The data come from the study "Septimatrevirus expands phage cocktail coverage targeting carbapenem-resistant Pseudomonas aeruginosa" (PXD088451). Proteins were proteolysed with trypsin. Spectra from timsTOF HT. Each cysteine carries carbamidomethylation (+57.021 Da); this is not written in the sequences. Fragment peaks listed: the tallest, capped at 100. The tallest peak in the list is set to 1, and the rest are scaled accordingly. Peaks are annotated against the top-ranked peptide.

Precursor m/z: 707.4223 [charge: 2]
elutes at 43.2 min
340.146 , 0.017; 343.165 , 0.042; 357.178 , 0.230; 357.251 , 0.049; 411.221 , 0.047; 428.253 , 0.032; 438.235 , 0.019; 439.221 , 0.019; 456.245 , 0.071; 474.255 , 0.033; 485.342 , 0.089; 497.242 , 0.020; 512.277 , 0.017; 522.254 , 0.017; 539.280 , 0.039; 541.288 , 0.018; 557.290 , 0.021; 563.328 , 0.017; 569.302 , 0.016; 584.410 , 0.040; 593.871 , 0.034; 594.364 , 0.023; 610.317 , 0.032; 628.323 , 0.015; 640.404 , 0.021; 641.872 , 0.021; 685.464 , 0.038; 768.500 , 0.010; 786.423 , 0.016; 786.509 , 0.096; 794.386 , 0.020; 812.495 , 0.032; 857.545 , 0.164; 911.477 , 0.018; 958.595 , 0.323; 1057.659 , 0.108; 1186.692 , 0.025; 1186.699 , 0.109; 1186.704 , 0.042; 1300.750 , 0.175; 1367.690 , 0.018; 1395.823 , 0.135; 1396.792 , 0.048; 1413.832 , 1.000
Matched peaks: 357.251 -> y3 +PIK | 485.342 -> y4 +K | 584.410 -> y5 +V | 685.464 -> y6 +T | 786.509 -> y7 +T | 857.545 -> y8 +A | 958.595 -> y9 +T | 1057.659 -> y10 +V | 1186.704 -> y11 +E | 1300.750 -> y12 +N | 357.178 -> b3 +INE | 456.245 -> b4 +V | 557.290 -> b5 +T | 628.323 -> b6 +A | 768.500 -> y7-H2O | 641.872 -> y12-H2O++ | 340.146 -> b3-NH3 | 438.235 -> b4-H2O | 439.221 -> b4-NH3 | 539.280 -> b5-H2O | 610.317 -> b6-H2O | 911.477 -> b9-H2O | 569.302 -> b11-NH3++ | 428.253 -> a4 | 1413.832 -> parent
Hits:
1. INEVTATTVKPIK | 99%
Elemental formula: C63H112N16O20; Theoretical neutral mass: 1412.8239 Da; Bond coverage: 10 of 12; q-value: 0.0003